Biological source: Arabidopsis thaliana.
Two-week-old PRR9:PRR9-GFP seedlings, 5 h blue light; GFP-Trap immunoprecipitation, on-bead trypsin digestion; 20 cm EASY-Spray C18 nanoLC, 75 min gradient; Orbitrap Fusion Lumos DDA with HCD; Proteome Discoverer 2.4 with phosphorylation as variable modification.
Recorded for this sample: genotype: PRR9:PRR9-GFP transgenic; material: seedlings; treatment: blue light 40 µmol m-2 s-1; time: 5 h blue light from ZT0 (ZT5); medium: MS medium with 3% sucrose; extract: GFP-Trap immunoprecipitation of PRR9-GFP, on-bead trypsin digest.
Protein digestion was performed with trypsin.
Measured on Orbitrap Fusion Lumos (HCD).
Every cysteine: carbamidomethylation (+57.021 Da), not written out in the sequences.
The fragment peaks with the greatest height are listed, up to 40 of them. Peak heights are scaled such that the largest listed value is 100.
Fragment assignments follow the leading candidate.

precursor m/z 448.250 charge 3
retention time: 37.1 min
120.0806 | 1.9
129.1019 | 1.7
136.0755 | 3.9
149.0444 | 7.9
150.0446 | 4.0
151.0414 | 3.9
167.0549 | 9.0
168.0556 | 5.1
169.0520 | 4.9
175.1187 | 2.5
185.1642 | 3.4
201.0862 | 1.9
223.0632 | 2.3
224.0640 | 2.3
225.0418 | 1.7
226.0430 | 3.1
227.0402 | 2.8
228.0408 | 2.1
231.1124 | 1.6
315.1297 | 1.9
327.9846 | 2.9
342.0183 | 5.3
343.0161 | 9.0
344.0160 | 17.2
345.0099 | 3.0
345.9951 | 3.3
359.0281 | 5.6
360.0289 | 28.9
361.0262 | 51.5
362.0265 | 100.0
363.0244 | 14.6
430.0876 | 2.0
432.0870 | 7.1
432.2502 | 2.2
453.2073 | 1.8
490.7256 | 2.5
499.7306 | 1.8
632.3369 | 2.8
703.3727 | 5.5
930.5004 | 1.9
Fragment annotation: y(1) (175.1187); y(5) (632.3369); y(6) (703.3727); y(8) (930.5004); a(2) (185.1642)
What it could be:
  VLAENLAAEKER [probable]
Formula: C57H99N17O20
Cleavages seen: 4 of 11
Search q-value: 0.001
Residues whose order the peaks leave open: V1-E4, N5-L6, A8-E11